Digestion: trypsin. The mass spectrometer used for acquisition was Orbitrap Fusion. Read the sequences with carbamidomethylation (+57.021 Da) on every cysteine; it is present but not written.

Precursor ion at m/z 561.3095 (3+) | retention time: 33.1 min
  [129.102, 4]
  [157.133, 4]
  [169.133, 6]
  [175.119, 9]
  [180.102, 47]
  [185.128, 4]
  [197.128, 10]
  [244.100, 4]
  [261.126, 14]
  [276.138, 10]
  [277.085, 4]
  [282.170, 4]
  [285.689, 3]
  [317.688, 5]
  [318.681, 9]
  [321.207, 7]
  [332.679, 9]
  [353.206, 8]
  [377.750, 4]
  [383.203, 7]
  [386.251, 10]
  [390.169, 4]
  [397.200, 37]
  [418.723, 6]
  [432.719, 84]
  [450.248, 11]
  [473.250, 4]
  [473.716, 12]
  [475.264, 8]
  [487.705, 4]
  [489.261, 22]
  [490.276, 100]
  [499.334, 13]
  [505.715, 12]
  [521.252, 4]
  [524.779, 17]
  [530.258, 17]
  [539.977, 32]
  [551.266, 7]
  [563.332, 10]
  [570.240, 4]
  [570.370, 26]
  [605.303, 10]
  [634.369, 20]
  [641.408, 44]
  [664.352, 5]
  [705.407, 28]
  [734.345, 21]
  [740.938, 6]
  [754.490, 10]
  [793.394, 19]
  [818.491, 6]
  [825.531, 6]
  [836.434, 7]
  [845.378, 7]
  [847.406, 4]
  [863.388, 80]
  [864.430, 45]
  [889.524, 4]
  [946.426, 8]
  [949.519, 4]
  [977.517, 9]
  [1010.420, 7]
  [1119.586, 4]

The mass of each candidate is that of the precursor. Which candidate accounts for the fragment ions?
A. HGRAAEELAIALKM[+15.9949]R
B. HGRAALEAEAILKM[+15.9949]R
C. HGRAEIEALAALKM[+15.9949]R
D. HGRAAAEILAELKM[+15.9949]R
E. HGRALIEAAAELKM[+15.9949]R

Best fit: C

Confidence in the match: high
Matched peaks:
y1 175.119
b5++ 276.138
y4++ 282.170
y5-CH4SO++ 285.689
y5++ 317.688
y6-CH4SO++ 321.207
b6++ 332.679
y6++ 353.206
y3-CH4SO 386.251
b7++ 397.200
b8++ 432.719
y3 450.248
b9++ 489.261
y4-CH4SO 499.334
b10++ 524.779
precursor-CH4SO+++ 539.977
b5 551.266
y4 563.332
y5-CH4SO 570.370
y5 634.369
y6-CH4SO 641.408
b6 664.352
y6 705.407
y7-CH4SO 754.490
b7 793.394
y7 818.491
y8-CH4SO 825.531
a8 836.434
b8-NH3 847.406
b8 864.430
y8 889.524
a9 949.519
b9 977.517
b11 1119.586